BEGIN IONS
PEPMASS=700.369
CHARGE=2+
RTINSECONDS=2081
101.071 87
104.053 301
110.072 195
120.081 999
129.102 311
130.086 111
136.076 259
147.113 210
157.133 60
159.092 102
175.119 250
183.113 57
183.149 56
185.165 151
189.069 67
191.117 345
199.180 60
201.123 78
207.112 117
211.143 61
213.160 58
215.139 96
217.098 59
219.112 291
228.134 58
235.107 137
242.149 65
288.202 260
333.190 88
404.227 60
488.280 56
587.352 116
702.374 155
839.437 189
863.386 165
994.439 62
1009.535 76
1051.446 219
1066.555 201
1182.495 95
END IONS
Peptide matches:
  FSVGGLHDVAEIR (confident)
Mods: none
Explained intensity: 45%
Backbone bonds with an ion: 9 of 12
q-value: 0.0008
Protein match: Lon proteolytic domain-containing protein (PCOR1329_LOCUS40397, A0ABN9TM32)
Residues: 638-650
Measured neutral mass: 1398.723 Da
Residues whose order the peaks leave open: F1-S2, G5-L6, A10-E11
Fragment matches:
175.119: y1
288.202: y2
488.280: y4
587.352: y5
702.374: y6
839.437: y7
1009.535: y9
1066.555: y10
235.107: b2
217.098: b2-H2O
207.112: a2
228.134: GGL internal
110.072: imm. H
120.081: imm. F

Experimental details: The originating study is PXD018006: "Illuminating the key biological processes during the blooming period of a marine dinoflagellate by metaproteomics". Derived from Prorocentrum donghaiense. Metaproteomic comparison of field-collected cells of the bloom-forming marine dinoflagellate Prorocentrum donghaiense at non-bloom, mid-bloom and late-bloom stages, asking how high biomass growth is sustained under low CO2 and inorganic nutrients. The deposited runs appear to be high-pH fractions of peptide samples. The sample: material: cells (field phytoplankton); setting: coastal sea, dinoflagellate bloom area; extract: tryptic peptides, high-pH reversed-phase fraction. Proteins were cut into peptides with trypsin. The instrument in this experiment was Q Exactive HF; ions were fragmented by HCD.